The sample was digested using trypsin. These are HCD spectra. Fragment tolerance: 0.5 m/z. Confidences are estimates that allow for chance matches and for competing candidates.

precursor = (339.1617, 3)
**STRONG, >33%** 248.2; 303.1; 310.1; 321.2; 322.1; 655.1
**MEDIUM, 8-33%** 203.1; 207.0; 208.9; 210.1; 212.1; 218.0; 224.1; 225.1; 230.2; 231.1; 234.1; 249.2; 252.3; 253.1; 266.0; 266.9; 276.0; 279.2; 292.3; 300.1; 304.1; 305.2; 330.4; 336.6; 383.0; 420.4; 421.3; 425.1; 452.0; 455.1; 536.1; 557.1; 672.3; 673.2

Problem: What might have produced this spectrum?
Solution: ITEDHGDTK (99%)

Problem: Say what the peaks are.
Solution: y2+ at 248.2, y4+ at 420.4, y5++ at 279.2, y6+ at 672.3, y6++ at 336.6, y8++ at 452.0, b4++ or y2-H2O+ at 230.2, y6+ M+1 at 673.2

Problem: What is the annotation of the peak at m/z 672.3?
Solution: What appears at m/z 672.3 is y6+, namely the last 6 residues (DHGDTK), charge 1+.

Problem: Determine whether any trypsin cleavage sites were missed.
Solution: There are none.